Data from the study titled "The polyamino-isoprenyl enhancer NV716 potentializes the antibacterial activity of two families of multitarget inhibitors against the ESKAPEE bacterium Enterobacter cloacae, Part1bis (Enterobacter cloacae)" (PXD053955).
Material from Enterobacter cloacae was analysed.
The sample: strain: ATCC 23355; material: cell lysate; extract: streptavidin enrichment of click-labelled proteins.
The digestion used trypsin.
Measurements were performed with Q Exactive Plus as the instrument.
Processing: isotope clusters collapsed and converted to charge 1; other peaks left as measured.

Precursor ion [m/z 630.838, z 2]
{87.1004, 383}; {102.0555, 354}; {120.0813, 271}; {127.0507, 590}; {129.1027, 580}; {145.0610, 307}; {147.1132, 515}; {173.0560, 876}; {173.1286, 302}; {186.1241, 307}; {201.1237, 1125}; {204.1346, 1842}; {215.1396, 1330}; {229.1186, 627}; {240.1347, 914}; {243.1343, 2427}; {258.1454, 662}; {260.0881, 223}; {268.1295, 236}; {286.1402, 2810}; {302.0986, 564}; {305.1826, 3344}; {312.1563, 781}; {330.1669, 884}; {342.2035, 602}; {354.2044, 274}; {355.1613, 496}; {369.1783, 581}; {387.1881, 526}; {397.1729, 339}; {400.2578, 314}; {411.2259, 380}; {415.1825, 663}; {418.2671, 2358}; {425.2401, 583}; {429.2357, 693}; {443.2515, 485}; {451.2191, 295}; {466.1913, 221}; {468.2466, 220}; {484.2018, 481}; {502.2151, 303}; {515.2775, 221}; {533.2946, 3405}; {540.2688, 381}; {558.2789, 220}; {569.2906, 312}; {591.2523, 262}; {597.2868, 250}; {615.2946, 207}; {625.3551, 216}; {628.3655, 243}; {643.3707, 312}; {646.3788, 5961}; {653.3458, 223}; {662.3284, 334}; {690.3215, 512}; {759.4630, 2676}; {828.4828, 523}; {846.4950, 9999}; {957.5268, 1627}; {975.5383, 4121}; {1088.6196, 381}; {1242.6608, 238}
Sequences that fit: {"GDLESILDLTGK": "99%"}
Chemical formula: C54H93N13O21
Calculated mass: 1259.6609 Da
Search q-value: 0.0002
From protein: Phenylalanine--tRNA ligase beta subunit (pheT, A0A7H8UHN9)
Protein positions: 619-630
Taxon: Enterobacter cloacae
Peak identities: 846.4950 is y8, 646.3788 is y6, 975.5383 is y9, 533.2946 is y5, 305.1826 is y3, 286.1402 is b3, 759.4630 is y7, 243.1343 is int(LE), 418.2671 is y4, 204.1346 is y2, 957.5268 is y9-H2O, 215.1396 is int(LT), 201.1237 is int(SI), 330.1669 is int(LES), 173.0560 is b2, 312.1563 is int(LES-H2O), 429.2357 is int(SILD), 415.1825 is b4, 258.1454 is a3, 229.1186 is int(DL), 342.2035 is int(ILD), 129.1027 is y1-H2O, 387.1881 is a4, 828.4828 is y8-H2O, 147.1132 is y1, 443.2515 is int(LESI), 484.2018 is b5-H2O, 1088.6196 is y10, 102.0555 is immonium E, 397.1729 is b4-H2O, 400.2578 is y4-H2O, 145.0610 is a2, 186.1241 is y2-H2O, 502.2151 is b5, 173.1286 is int(SI-CO), 597.2868 is b6-H2O, 628.3655 is y6-H2O, 268.1295 is b3-H2O, 615.2946 is b6